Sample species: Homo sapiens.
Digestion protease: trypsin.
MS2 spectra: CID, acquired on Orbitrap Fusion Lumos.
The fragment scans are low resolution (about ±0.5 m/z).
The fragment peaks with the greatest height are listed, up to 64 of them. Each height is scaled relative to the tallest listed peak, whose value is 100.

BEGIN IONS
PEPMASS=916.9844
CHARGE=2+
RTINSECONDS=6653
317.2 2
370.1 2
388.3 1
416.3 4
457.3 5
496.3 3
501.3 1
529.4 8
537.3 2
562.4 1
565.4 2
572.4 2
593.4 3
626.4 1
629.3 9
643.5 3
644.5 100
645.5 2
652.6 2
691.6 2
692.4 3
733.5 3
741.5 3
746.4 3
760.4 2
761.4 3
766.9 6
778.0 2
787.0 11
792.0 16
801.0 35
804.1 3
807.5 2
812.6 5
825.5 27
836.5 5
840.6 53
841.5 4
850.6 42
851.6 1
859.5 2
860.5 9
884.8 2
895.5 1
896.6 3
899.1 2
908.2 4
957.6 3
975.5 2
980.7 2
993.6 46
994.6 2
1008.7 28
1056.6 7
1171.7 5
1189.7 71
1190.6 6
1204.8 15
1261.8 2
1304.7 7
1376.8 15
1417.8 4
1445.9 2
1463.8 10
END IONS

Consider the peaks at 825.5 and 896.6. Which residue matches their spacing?
The gap equals 71.1 and corresponds to alanine (A), which has a residue mass of 71.0.

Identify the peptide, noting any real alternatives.
(tmt)-SVIDPVPAPVGDSHVD
Assignment confidence: very strong, 99%
Alternative assignments: none in contention

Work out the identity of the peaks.
a2 388.3, b2 416.3, y4 457.3, b3 529.4, y5 572.4, b4-H2O 626.4, y6 629.3, b4 644.5, b4 isotope 645.5, b5 741.5, b14-H2O 2+ 792.0, b14 2+ 801.0, y8-H2O 807.5, a6 812.6, y8 825.5, b6 840.6, b6 isotope 841.5, b15 2+ 850.6, y9 896.6, prec-H2O 2+ 908.2, y10-H2O 975.5, a8 980.7, y10 993.6, y10 isotope 994.6, b8 1008.7, y12-H2O 1171.7, y12 1189.7, y12 isotope 1190.6, b10 1204.8, b11 1261.8, y13 1304.7, b12 1376.8, y14 1417.8, b13-H2O 1445.9, b13 1463.8